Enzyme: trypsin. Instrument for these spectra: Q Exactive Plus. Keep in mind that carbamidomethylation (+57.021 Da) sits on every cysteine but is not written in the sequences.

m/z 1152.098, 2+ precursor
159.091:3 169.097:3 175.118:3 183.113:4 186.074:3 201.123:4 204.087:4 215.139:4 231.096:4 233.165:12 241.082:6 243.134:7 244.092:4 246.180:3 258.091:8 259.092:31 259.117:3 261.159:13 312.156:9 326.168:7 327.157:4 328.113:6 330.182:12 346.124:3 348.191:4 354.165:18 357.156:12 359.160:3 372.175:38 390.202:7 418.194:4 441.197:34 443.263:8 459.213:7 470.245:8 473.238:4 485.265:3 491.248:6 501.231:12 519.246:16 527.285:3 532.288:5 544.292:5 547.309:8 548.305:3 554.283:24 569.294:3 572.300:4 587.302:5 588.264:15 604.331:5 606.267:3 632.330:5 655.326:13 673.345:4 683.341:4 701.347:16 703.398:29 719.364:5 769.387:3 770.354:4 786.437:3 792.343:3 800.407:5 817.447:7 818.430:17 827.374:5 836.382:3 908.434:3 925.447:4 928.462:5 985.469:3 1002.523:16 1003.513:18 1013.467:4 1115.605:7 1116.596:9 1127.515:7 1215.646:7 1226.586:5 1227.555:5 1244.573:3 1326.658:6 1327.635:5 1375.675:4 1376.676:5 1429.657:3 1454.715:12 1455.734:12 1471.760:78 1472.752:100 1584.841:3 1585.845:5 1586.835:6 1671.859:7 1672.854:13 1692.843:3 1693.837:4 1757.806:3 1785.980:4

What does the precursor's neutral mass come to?
2302.181 Da. Working: subtract the proton mass 1.00728 from the m/z, then multiply by 2.

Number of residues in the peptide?
The peptide is 21 residues long.

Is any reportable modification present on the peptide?
Negative.

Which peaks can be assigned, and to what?
246.180 = y2 +VK, 547.309 = y5 +SDV, 703.398 = y7 +GV, 817.447 = y8 +N, 1002.523 = y10 +GQ, 1115.605 = y11 +L, 1471.760 = y14 +PCV, 1584.841 = y15 +I, 1671.859 = y16 +S, 259.092 = b2 +EE, 372.175 = b3 +I, 519.246 = b4 +F, 632.330 = b5 +L, 719.364 = b6 +S, 800.407 = y8-NH3, 241.082 = b2-H2O, 354.165 = b3-H2O, 501.231 = b4-H2O, 701.347 = b6-H2O, 231.096 = a2, 491.248 = a4, 604.331 = a5, 330.182 = internal-FLS-H2O, 348.191 = internal-FLS, 390.202 = internal-EIF, 470.245 = internal-IPCV, 655.326 = internal-PCVLGQ, 1472.752 = y14 iso1, 1585.845 = y15 iso1, 1586.835 = y15 iso2, 1672.854 = y16 iso1

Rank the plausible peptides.
EEIFLSIPCVLGQNGVSDVVK
How sure: confident, 98%

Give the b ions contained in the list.
b2, b3, b4, b5 and b6.

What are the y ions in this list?
y2, y5, y7, y8, y10, y11, y14, y15 and y16.

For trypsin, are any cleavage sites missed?
There are none.

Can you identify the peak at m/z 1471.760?
The ion observed at m/z 1471.760 is y14. It represents the last 14 residues (PCVLGQNGVSDVVK), charge 1+.